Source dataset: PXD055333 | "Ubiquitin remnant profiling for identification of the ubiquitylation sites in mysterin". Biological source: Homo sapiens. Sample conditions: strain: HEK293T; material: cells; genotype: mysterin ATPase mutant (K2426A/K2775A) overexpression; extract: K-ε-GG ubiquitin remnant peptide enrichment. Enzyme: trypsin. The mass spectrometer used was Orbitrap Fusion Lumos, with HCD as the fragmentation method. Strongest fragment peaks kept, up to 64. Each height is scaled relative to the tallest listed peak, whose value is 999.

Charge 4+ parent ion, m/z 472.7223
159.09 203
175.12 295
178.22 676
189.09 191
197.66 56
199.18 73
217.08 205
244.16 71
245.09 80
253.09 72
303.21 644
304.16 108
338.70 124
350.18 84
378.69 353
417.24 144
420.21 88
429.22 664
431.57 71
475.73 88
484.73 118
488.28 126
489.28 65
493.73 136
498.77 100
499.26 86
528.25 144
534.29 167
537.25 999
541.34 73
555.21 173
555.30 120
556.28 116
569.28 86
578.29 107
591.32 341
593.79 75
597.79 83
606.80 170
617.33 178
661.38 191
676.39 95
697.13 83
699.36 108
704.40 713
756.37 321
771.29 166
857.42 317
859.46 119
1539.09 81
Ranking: {"M(+15.99)PASSWTDHK(+114.04)EALER": "secure"}
PTMs: oxidation on M1 and a diglycine remnant of ubiquitin on K10
Formula: C79H122N24O28S
Theoretical neutral mass: 1886.8581 Da
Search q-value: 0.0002
Protein: Cortexin-1 (CTXN1, P60606)
Protein's organism: Homo sapiens
Residues whose order the peaks leave open: M1-P2, A3-W6
Peak assignments:
175.12	y1
304.16	y2
417.24	y3
488.28	y4
617.33	y5
859.46	y6
498.77	y7++
556.28	y8++
606.80	y9++
245.09	b2
597.79	y9-H2O++
159.09	immonium W
Likely interfering peptide: GLKYELISETGGSHDKR [z=4] - y2 303.21, b5 591.32, y6 699.36, b6 704.40, y7 756.37, y8 857.42